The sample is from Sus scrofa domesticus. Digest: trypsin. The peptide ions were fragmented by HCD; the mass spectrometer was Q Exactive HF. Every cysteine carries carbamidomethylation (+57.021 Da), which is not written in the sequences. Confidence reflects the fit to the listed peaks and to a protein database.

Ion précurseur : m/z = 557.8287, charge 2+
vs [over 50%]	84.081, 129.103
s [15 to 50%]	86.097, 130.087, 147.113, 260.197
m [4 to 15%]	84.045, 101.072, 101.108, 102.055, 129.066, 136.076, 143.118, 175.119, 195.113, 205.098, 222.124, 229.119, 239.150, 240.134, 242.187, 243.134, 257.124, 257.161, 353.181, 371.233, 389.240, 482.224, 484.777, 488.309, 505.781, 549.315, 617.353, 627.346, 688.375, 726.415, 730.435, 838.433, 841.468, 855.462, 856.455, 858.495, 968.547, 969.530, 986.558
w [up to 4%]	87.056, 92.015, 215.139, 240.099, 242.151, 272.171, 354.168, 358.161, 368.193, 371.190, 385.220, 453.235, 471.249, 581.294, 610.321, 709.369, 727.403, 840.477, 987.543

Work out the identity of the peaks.
m/z 84.045: immonium E-18
m/z 84.081: immonium K-17
m/z 86.097: immonium L/I
m/z 101.072: immonium Q
m/z 101.108: a1
m/z 102.055: immonium E
m/z 129.103: y1-18
m/z 130.087: y1-17
m/z 147.113: y1
m/z 215.139: internal-LE-28
m/z 229.119: internal-EV
m/z 239.150: b2-18
m/z 240.134: b2-17
m/z 242.151: internal-QL
m/z 242.187: y2-18
m/z 243.134: internal-LE
m/z 257.124: internal-QQ
m/z 257.161: b2
m/z 260.197: y2
m/z 358.161: internal-EVE
m/z 368.193: b3-17
m/z 371.233: y3-18
m/z 385.220: b3
m/z 389.240: y3
m/z 471.249: internal-LEVE
m/z 484.777: b8^2+
m/z 488.309: y4
m/z 549.315: precursor-17^2+
m/z 610.321: b5-17
m/z 617.353: y5
m/z 627.346: b5
m/z 726.415: b6
m/z 730.435: y6
m/z 838.433: b7-17
m/z 840.477: y7-18
m/z 841.468: y7-17
m/z 855.462: b7
m/z 858.495: y7
m/z 968.547: b8
m/z 969.530: y8-17
m/z 986.558: y8

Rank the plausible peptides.
KQQLEVELK
Conf.: confident, 99%
Lower-ranked matches: -